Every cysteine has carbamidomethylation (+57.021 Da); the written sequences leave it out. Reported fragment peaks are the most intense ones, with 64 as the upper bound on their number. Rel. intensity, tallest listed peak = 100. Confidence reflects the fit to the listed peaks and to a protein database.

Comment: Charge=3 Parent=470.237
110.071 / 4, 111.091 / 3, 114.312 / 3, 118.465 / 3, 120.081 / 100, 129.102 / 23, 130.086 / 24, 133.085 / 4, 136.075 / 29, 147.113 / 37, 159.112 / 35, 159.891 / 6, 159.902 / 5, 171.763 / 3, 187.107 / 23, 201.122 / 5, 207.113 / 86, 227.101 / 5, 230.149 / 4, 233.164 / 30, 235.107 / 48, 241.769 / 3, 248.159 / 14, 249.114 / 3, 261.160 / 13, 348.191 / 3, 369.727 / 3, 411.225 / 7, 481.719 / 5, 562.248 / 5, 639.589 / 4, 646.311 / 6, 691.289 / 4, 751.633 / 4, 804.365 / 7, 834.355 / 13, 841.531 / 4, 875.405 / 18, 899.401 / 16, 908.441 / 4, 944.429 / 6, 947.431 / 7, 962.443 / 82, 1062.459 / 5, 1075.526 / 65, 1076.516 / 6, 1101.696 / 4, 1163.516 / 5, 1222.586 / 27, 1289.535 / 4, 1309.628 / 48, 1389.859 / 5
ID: VSFLSALEEYTK + a sodium ion in place of a proton (+21.982 Da) (site open) (prob. 90%)
Protein's organism: Homo sapiens | Neutral mass: 1407.689 Da
Fragment assignments: 120.081 Imm-F, 129.102 y1-18, 130.086 y1-17, 136.075 Imm-Y, 147.113 y1, 159.112 a2, 187.107 b2, 201.122 int(LS), 207.113 int(SF-28), 230.149 y2-18, 233.164 int(FL-28), 235.107 int(SF), 248.159 y2, 261.160 int(FL), 348.191 int(SFL), 411.225 y3, 481.719 y8(2+), 562.248 y4, 646.311 y11-18(2+), 691.289 y5, 804.365 y6, 875.405 y7, 944.429 y8-18, 962.443 y8, 1075.526 y9, 1222.586 y10, 1309.628 y11

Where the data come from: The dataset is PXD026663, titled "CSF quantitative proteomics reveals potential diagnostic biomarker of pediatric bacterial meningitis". Organism(s): Homo sapiens. Sample details: material: cerebrospinal fluid. enzyme=trypsin. MS instrument: Q Exactive. These are deconvoluted peaks, so an ion of higher charge, the precursor included, can appear at its 1+ m/z.